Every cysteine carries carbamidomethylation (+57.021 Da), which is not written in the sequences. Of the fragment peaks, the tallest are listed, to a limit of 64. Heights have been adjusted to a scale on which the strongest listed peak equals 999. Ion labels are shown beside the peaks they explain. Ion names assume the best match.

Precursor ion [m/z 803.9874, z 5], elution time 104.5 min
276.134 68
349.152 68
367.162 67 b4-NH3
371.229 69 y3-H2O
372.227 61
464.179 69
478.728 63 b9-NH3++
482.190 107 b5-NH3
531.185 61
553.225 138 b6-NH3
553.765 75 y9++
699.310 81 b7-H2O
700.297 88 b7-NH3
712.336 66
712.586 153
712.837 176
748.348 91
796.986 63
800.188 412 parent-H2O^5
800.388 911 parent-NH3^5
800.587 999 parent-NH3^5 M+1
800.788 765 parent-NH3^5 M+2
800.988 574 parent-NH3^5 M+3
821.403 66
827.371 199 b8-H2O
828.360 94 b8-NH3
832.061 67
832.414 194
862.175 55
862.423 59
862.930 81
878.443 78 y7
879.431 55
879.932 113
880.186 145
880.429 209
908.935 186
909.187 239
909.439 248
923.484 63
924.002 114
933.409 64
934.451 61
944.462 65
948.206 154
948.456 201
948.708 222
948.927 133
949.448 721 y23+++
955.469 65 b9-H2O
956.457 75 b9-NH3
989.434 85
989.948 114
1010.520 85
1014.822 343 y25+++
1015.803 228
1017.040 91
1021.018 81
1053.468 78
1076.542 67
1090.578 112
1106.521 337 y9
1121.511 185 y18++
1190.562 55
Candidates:
#1 QPGTDAFQKPVPLEQHPDYAEYIFHPMDLCTLEK selected as M+1 (60%)
Observed mass: 4014.901 Da (M+1 peak)

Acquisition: This sample is of Homo sapiens origin. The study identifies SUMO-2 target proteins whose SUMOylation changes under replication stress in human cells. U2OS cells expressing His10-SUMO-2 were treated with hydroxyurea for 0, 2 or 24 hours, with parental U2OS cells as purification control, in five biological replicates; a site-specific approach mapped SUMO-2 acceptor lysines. Recorded for this sample: strain: U2OS; treatment: hydroxyurea; time: 24 h; extract: His10-SUMO-2 conjugate purification (denaturing). Protease: trypsin. Fragmentation | HCD.